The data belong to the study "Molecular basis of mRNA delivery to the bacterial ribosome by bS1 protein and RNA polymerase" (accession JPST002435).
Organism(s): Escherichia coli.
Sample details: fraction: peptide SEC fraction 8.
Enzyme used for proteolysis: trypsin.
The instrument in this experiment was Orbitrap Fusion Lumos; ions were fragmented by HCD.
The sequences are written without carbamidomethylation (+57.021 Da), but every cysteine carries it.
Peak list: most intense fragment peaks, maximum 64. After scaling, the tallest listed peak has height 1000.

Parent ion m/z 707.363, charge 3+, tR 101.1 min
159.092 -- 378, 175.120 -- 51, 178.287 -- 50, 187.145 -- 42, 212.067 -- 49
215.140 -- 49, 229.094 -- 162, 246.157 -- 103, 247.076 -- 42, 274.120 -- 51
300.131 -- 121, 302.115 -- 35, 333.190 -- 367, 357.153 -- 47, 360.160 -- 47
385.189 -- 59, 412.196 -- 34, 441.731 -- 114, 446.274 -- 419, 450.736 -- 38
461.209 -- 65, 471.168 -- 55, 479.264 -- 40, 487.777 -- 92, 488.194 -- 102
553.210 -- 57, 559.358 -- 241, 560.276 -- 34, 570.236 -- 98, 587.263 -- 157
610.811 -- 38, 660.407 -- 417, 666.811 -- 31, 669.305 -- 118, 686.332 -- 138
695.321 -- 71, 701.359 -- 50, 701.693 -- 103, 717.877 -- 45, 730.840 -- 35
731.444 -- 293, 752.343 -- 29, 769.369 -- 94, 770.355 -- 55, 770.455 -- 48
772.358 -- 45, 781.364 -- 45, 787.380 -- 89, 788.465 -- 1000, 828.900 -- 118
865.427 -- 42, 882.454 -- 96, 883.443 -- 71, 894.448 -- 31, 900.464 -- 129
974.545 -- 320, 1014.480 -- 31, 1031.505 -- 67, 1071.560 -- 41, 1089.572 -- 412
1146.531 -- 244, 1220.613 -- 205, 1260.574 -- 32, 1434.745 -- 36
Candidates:
* NNAGMVVTLMDWGATLLSAR (99%)
Modified residues: none
Theoretical neutral mass: 2119.0554 Da
Matched intensity: 88%
Bond coverage: 18 of 19
Taxon: Escherichia coli
Measured neutral mass: 2119.067 Da
Assignments:
159.092 -- 378 [imm(W)], 175.120 -- 51 [y1+], 178.287 -- 50 [?], 187.145 -- 42 [internal-TL-CO], 212.067 -- 49 [b2-NH3+]
215.140 -- 49 [internal-TL], 229.094 -- 162 [b2+], 246.157 -- 103 [y2+], 247.076 -- 42 [internal-MD], 274.120 -- 51 [internal-DW-CO]
300.131 -- 121 [b3+], 302.115 -- 35 [internal-DW], 333.190 -- 367 [y3+], 357.153 -- 47 [b4+], 360.160 -- 47 [internal-LMD]
385.189 -- 59 [?], 412.196 -- 34 [?], 441.731 -- 114 [?], 446.274 -- 419 [y4+], 450.736 -- 38 [?]
461.209 -- 65 [internal-TLMD], 471.168 -- 55 [b5-NH3+], 479.264 -- 40 [y9-NH3++], 487.777 -- 92 [y9++], 488.194 -- 102 [b5+]
553.210 -- 57 [?], 559.358 -- 241 [y5+], 560.276 -- 34 [?], 570.236 -- 98 [b6-NH3+], 587.263 -- 157 [b6+]
610.811 -- 38 [y11++], 660.407 -- 417 [y6+], 666.811 -- 31 [?], 669.305 -- 118 [b7-NH3+], 686.332 -- 138 [b7+]
695.321 -- 71 [?], 701.359 -- 50 [parent-H2O+++], 701.693 -- 103 [parent-NH3+++], 717.877 -- 45 [y13++], 730.840 -- 35 [?]
731.444 -- 293 [y7+], 752.343 -- 29 [?], 769.369 -- 94 [b8-H2O+], 770.355 -- 55 [b8-NH3+], 770.455 -- 48 [y8-H2O+]
772.358 -- 45 [?], 781.364 -- 45 [?], 787.380 -- 89 [b8+], 788.465 -- 1000 [y8+], 828.900 -- 118 [?]
865.427 -- 42 [?], 882.454 -- 96 [?], 883.443 -- 71 [b9-NH3+], 894.448 -- 31 [?], 900.464 -- 129 [b9+]
974.545 -- 320 [y9+], 1014.480 -- 31 [b10-NH3+], 1031.505 -- 67 [b10+], 1071.560 -- 41 [y10-H2O+], 1089.572 -- 412 [y10+]
1146.531 -- 244 [b11+], 1220.613 -- 205 [y11+], 1260.574 -- 32 [?], 1434.745 -- 36 [y13+]